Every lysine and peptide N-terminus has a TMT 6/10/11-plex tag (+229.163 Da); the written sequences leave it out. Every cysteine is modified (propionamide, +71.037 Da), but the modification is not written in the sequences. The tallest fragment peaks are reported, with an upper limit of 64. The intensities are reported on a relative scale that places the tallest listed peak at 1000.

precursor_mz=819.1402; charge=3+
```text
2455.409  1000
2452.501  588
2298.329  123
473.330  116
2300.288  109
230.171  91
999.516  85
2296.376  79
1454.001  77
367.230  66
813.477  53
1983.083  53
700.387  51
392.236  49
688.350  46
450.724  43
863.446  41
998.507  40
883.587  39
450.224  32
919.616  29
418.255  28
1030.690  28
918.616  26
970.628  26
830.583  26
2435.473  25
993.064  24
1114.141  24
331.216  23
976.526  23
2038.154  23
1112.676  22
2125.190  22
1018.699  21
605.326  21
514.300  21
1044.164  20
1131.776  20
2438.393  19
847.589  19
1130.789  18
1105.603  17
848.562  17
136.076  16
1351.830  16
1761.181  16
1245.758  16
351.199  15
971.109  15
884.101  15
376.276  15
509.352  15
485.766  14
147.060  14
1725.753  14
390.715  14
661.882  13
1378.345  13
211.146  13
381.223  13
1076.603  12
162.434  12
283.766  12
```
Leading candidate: TSPGQYIQCFTVKPK 0.90
Mods: only the fixed ones | Elemental formula: C104[13C]12H186N23[15N]3O29S | Precursor error: +3.0 ppm | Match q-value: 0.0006 | Measured neutral mass: 2454.399 Da
Annotation:
- 2455.41: p
- 473.33: y2
- 230.17: intact tag
- 813.48: p-NH3 3+
- 1983.08: b13
- 700.39: b5
- 863.45: b6
- 418.26: b2
- 1030.69: y5
- 830.58: y3
- 331.22: b1
- 976.53: b7
- 2038.15: y13
- 2125.19: y14
- 136.08: imm(Y)
- 1351.83: y7
- 376.28: y1

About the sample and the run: Sample organism: Mus musculus. The sample: material: brain myelin; mixed conditions: wild type and FA2H knockout at 6, 13 and 17 months. enzyme=trypsin. The data come from LTQ Orbitrap Velos. The software merged each recognised isotope cluster into one peak at charge 1.